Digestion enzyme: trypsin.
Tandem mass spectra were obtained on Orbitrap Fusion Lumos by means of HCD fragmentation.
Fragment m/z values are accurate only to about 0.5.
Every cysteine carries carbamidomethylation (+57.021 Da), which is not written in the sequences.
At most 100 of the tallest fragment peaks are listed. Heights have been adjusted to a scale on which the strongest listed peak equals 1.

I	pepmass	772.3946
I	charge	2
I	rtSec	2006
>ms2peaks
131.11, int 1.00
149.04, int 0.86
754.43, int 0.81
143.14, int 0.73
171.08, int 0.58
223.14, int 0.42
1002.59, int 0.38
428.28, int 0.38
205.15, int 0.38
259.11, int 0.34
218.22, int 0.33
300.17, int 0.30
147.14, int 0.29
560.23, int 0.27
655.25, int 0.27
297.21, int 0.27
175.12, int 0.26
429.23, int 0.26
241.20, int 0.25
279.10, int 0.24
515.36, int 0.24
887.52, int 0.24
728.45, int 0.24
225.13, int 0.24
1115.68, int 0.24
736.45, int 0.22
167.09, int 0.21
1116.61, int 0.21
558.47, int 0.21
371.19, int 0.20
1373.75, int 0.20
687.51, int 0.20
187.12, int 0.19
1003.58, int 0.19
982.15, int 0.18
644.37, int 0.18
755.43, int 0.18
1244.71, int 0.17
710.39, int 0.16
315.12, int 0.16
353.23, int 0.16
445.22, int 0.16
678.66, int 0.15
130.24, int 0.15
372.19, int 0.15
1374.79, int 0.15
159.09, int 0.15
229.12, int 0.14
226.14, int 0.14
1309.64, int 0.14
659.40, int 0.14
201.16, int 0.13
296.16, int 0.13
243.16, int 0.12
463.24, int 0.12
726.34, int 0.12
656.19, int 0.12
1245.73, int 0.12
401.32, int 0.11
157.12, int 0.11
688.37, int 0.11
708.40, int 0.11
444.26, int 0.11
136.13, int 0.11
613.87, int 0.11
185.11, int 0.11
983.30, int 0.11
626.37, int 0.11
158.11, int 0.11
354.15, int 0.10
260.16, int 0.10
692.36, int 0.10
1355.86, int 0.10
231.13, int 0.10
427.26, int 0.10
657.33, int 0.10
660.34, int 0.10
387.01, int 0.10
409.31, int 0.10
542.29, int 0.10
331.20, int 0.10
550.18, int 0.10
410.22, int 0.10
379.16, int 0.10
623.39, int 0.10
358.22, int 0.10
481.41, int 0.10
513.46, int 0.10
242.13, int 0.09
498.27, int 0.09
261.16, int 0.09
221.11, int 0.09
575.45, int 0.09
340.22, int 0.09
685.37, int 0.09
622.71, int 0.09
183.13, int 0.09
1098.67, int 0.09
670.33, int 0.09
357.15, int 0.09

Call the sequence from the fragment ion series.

With a charge of 2+, the precursor at m/z 772.3946 amounts to 1542.775 Da as a neutral molecule.

y series, read from the C-terminus, beginning at water plus a proton (19.018):
y1 147.14: +128.12 = K/Q
y2 218.22: +71.08 = A
y3 331.20: +112.98 = L/I
y4 428.28: +97.08 = P
y5 515.36: +87.08 = S
y6 644.37: +129.01 = E
y8 887.52: +243.15 = a gap that may be D + K/Q, or E + N, or G + W, or R + S (this step gives no order)
y9 1002.59: +115.07 = D
y10 1115.68: +113.09 = L/I
y11 1244.71: +129.03 = E
y12 1373.75: +129.04 = E
From the final y ion to the full peptide (MH+): 170.03 = a gap that may be A + V, or G + L/I (this step gives no order)

b ladder, starting at 1.007 for a proton, read from the N-terminus:
b2 171.08: +170.07 = a gap that may be A + V, or G + L/I (this step gives no order)
b3 300.17: +129.09 = E
b4 429.23: +129.06 = E
b5 542.29: +113.06 = L/I
b6 657.33: +115.04 = D

So far the sequence reads {170.07}EELD{243.15}ESPLA(K/Q), with masses in place of the unread parts. I and L are not distinguished.

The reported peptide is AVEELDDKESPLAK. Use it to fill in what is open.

170.07 = AV (calculated 170.106)
243.15 = DK (calculated 243.122)
Calculated mass 1542.778 Da; observed 1542.775 Da.

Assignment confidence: very strong, 99%
Marked peaks: 754.43 is b7-H2O or y7-H2O | 143.14 is a2 | 171.08 is b2 | 1002.59 is y9 | 428.28 is y4 | 218.22 is y2 | 300.17 is b3 | 147.14 is y1 | 429.23 is b4 | 515.36 is y5 | 887.52 is y8 | 1115.68 is y10 | 558.47 is y10 2+ | 1373.75 is y12 | 687.51 is y12 2+ | 1003.58 is y9 M+1 | 644.37 is y6 | 1244.71 is y11 | 1374.79 is y12 M+1 | 1309.64 is b12-NH3 | 201.16 is y2-NH3 | 1245.73 is y11 M+1 | 401.32 is a4 | 444.26 is y8 2+ | 626.37 is y6-H2O | 657.33 is b6 | 387.01 is y7 2+ | 542.29 is b5 | 331.20 is y3